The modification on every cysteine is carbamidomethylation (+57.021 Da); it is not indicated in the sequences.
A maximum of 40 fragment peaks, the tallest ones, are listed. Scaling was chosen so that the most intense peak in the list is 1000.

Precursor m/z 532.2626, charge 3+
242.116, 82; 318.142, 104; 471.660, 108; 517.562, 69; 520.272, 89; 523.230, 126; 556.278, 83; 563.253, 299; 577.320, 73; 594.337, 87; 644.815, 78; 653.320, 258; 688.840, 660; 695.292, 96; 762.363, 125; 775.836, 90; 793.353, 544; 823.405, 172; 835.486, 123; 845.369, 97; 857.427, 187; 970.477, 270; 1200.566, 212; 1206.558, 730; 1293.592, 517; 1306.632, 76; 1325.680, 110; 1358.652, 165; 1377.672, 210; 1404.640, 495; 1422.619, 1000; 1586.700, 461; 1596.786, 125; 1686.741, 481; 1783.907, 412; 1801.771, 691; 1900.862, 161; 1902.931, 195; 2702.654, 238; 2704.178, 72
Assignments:
594.337 → y5
823.405 → y7
970.477 → y8
653.320 → y11(2+)
688.840 → y12(2+)
762.363 → y13(2+)
577.320 → y5-NH3
1200.566 → y10-H2O
1358.652 → y12-H2O
Peptide call: AFASTFFDNPNHVK
Est. probability: 90%
Molecular formula: C74H103N19O21
Precursor mass error: +5.2 ppm
Explained intensity: 20%
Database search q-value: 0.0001
Neutral mass: 1593.766 Da
Order taken from the database: S4-F6, D8-N9, P10-K14

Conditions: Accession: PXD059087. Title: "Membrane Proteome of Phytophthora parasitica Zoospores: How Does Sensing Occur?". Sample species: Phytophthora nicotianae. The sample: material: zoospore flagella membrane fraction; time: zoospore stage; medium: V8 liquid medium, then 2% water agar for 7 days, zoospores released in water; extract: membrane-enriched (Mem-PER), SDS-PAGE gel band in-gel tryptic digest. Protein digestion was performed with trypsin. The instrument was timsTOF Pro.